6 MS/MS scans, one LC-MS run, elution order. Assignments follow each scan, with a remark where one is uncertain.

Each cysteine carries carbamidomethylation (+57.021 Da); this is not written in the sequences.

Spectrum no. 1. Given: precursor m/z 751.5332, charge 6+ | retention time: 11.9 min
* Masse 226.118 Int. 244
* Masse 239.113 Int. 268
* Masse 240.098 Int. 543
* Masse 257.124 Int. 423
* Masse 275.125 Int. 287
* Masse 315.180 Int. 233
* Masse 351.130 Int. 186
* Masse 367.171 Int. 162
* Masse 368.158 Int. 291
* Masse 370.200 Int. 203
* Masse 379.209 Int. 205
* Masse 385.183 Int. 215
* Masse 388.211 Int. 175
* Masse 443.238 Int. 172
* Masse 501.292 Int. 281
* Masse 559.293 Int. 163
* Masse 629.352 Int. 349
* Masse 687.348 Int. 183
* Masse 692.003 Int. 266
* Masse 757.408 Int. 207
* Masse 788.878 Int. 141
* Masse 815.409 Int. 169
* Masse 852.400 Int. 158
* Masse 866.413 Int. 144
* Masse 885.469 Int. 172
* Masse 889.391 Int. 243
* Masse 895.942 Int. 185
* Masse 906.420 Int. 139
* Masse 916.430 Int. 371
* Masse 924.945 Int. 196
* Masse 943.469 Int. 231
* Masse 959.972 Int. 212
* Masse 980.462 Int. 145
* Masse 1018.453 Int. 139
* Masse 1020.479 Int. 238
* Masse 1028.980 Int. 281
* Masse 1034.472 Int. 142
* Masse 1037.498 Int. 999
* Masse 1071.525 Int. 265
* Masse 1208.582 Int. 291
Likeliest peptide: HHLLQQQQQQQHQQQQQQQPQQQQQQHQQQQQQQR (fairly high)
PTMs: none | Matched intensity: 73% | Bonds covered: 16 of 34
Assignments: 226.12 (int. QP); 257.12 (int. QQ); 275.13 (b_2); 315.18 (b_5^2); 370.20 (b_3-18); 379.21 (b_6^2); 385.18 (int. QQQ); 388.21 (b_3); 443.24 (b_7^2); 501.29 (b_4); 559.29 (y_4); 629.35 (b_5); 687.35 (y_5); 692.00 (y_16^3); 757.41 (b_6); 815.41 (y_6); 852.40 (y_13-17^2); 885.47 (b_7); 895.94 (b_14^2); 916.43 (y_14-17^2); 924.95 (y_14^2); 943.47 (y_7); 959.97 (b_15^2); 980.46 (y_15-17^2); 1028.98 (y_16-17^2); 1037.50 (y_16^2); 1071.53 (y_8); 1208.58 (y_9)

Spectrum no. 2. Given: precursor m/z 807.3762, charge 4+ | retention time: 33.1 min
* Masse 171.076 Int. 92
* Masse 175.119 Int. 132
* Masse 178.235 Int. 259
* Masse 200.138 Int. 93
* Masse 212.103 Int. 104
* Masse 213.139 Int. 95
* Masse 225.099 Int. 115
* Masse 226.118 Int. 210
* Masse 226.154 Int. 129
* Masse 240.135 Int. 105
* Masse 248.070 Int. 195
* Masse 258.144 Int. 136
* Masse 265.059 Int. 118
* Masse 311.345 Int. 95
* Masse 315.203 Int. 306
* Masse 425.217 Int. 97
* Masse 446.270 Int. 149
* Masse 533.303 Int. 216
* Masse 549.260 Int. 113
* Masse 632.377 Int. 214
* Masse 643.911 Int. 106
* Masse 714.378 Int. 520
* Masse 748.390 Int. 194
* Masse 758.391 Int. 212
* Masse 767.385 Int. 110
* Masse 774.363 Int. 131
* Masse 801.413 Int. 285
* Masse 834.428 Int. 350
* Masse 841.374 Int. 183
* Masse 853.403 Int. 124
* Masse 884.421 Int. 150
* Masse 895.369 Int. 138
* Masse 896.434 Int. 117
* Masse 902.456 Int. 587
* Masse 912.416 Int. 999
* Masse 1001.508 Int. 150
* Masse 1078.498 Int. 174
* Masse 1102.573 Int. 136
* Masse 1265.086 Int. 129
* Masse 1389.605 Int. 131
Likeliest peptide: KPGNNEGSGAPS(+79.97)PLSKSS(+79.97)PATTVTSPNSTPAK (low) or KPGNNEGSGAPS(+79.97)PLSKS(+79.97)SPATTVTSPNSTPAK (very low) or KPGNNEGSGAPSPLSKS(+79.97)S(+79.97)PATTVTSPNSTPAK (very low) or KPGNNEGSGAPS(+79.97)PLS(+79.97)KSSPATTVTSPNSTPAK (very low)
The peaks do not settle the modification site.
Assignments, taking the likeliest candidate: 200.14 (y_2-18); 212.10 (int. PN); 226.12 (int. GAP); 226.15 (b_2); 265.06 (int. PS(+79.97)); 315.20 (y_3); 714.38 (y_7); 801.41 (y_8); 841.37 (b_9); 884.42 (a_10); 902.46 (y_9); 912.42 (b_10); 1078.50 (b_12-98); 1102.57 (y_11)

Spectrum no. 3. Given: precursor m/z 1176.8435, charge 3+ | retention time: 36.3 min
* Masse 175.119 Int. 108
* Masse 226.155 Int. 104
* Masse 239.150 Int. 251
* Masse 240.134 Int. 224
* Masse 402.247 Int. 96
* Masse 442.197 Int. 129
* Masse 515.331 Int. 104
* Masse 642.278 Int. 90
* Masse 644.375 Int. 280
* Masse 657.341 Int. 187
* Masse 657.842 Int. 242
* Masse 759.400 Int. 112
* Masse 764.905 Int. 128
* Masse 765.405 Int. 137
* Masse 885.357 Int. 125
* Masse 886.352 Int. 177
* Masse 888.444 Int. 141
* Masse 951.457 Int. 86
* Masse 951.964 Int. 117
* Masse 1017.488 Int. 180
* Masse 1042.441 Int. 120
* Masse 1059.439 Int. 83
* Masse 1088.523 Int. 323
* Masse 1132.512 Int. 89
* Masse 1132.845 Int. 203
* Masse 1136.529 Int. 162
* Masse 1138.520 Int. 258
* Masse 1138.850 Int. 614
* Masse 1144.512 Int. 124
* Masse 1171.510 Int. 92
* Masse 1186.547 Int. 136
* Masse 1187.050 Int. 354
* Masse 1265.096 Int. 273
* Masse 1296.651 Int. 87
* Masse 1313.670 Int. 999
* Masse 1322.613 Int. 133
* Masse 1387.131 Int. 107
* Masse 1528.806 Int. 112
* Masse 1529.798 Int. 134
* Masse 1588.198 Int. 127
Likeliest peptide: QKSDAEEDGVTGS(+79.97)QDEEDSKPKAEEDEILNR (low) or QKSDAEEDGVT(+79.97)GSQDEEDSKPKAEEDEILNR (very low)
The peaks do not settle the modification site.
Assignments, taking the likeliest candidate: 175.12 (y_1); 226.16 (int. KP); 239.15 (b_2-18); 240.13 (b_2-17); 402.25 (y_3); 442.20 (b_4-17); 515.33 (y_4); 642.28 (b_6-17); 644.38 (y_5); 657.34 (y_11^2); 657.84 (y_11^2+i); 759.40 (y_6); 764.91 (y_13^2); 765.41 (y_13^2+i); 885.36 (b_8-18); 886.35 (b_8-17); 888.44 (y_7); 951.46 (y_16^2); 951.96 (y_16^2+i); 1017.49 (y_8); 1042.44 (b_10-17); 1088.52 (y_9); 1186.55 (y_21-98^2); 1187.05 (y_21-98^2+i); 1296.65 (y_11-17); 1313.67 (y_11); 1528.81 (y_13); 1529.80 (y_13+i)

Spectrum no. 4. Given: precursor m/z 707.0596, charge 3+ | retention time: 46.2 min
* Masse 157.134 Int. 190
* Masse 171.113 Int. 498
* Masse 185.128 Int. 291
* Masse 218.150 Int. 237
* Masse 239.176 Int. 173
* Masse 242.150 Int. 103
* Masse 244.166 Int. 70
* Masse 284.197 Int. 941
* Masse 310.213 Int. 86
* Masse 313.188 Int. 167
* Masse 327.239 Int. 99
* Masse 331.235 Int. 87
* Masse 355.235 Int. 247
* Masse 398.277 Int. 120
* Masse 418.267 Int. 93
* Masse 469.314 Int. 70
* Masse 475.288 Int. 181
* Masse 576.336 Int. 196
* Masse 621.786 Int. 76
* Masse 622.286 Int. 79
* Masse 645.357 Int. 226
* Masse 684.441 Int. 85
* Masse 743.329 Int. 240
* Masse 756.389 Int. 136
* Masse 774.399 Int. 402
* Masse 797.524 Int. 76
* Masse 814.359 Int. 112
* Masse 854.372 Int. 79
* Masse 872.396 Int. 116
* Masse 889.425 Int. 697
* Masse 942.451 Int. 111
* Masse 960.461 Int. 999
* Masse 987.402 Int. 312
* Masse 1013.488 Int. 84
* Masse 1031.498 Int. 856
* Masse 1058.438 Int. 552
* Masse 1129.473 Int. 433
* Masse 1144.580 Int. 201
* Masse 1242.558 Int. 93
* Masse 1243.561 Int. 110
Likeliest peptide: IKELTSICS(+79.97)PIISKPKPK (low)
Assignments: 244.17 (y_2); 355.24 (y_3-17); 469.31 (y_4); 684.44 (y_6); 797.52 (y_7)

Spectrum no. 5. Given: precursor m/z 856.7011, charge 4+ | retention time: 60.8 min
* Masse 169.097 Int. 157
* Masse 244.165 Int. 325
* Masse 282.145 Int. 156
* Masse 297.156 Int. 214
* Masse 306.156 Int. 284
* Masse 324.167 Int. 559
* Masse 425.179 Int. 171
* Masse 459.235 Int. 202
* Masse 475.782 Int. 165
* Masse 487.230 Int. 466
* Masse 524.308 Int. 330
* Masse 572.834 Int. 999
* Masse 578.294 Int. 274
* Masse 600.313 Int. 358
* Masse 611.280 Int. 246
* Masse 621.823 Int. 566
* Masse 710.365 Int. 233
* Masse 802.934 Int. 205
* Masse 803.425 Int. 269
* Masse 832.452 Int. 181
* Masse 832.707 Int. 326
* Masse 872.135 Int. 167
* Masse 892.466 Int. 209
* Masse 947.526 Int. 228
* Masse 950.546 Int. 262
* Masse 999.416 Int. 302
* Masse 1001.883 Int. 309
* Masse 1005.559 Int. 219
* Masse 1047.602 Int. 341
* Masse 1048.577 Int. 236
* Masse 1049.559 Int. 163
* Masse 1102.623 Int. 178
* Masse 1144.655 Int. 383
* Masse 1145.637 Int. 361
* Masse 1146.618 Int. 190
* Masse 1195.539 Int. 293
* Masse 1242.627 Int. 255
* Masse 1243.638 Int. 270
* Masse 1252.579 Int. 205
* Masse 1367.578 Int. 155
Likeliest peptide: VSHYIINSSGPRPPVPPSPAQPPPGVS(+79.97)PSRLR (fairly high)
PTMs: phosphorylation on S27 | Matched intensity: 56% | Bonds covered: 6 of 31
Assignments: 169.10 (b_2-18); 282.15 (int. PPS); 297.16 (int. PAQ); 306.16 (b_3-18); 324.17 (b_3); 459.24 (a_4); 475.78 (y_9-98^2); 487.23 (b_4); 524.31 (y_10-98^2); 572.83 (y_11-98^2); 578.29 (b_11^2); 600.31 (b_5); 621.82 (y_11^2); 802.93 (b_15^2); 950.55 (y_9-98); 1047.60 (y_10-98); 1144.66 (y_11-98); 1242.63 (y_11); 1243.64 (y_11+i)

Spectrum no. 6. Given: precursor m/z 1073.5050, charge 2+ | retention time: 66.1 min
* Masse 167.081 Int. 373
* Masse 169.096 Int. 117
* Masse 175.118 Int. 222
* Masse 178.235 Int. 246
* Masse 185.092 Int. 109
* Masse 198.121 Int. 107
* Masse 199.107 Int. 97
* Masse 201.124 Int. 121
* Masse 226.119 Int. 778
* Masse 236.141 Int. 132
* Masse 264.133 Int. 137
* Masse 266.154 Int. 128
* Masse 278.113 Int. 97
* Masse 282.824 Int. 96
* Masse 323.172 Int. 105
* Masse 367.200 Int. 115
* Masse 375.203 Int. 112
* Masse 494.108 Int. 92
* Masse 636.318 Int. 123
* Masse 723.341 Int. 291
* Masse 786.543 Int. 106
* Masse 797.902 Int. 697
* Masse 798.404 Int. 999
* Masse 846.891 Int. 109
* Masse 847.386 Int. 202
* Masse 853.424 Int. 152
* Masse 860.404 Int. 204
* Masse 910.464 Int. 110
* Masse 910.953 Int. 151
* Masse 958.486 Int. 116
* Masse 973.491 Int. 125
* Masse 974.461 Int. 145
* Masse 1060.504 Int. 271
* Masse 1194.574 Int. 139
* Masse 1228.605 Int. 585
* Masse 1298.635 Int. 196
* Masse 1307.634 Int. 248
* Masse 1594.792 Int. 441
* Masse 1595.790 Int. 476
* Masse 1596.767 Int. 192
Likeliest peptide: DLPQPSLS(+79.97)PASLHSQGFER (fairly high) or DLPQPS(+79.97)LSPASLHSQGFER (very low)
The peaks do not settle the modification site.
PTMs: phosphorylation on S8 | Matched intensity: 55% | Bonds covered: 8 of 18
Assignments, taking the likeliest candidate: 175.12 (y_1); 201.12 (a_2); 323.17 (int. PQP); 636.32 (y_5); 723.34 (y_6); 797.90 (y_15-98^2); 798.40 (y_15-98^2+i); 846.89 (y_15^2); 847.39 (y_15^2+i); 860.40 (y_7); 910.46 (y_17-98^2); 973.49 (y_8); 1060.50 (y_9); 1228.61 (y_11); 1594.79 (y_15-98); 1595.79 (y_15-98+i)

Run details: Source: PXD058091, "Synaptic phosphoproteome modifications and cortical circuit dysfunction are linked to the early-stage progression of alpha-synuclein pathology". The sample was prepared from Mus musculus. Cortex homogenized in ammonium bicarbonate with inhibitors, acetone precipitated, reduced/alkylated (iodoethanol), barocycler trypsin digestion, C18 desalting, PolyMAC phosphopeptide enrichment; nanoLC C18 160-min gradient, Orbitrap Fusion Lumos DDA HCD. The proteins underwent trypsin digestion. Acquired on Orbitrap Fusion Lumos with HCD.